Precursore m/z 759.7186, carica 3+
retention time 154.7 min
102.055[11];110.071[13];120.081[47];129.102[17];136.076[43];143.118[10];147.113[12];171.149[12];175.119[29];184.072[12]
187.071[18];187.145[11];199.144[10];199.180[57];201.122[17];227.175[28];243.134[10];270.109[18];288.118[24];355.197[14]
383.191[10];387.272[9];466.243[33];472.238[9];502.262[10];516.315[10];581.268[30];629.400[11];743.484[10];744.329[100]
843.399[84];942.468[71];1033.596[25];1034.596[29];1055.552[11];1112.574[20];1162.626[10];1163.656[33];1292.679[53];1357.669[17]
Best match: ADTIATFSIGSTGIVVYDYQR, 99%
Modifications: none; Chemical formula: C102H157N25O34; Calculated monoisotopic mass: 2276.1325 Da; Intensity explained: 60%; Cleavages seen: 12 of 20; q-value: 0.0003; Observed mass: 2276.134 Da; Order taken from the database: A1-D2, I4-A5, T6-I9, G10-T12, Y19-Q20
Ions assigned:
- y5, 744.329
- y6, 843.399
- y7, 942.468
- imm F, 120.081
- imm Y, 136.076
- y3, 466.243
- y4, 581.268
- y1, 175.119
- b3, 288.118
- y9, 1112.574
- b2, 187.071
- b3-18, 270.109
- y12, 1357.669
- internal SI, 201.122
- internal VV-28, 171.149
- y8, 1055.552
- internal VV, 199.144
- b4-18, 383.191
- b5, 472.238

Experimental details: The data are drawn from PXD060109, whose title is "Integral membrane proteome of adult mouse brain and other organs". Taxon: Mus musculus. Experimental condition: genotype: wild type; material: lung; extract: integral membrane fraction (carbonate-extracted); time: adult. Protein cleavage by trypsin.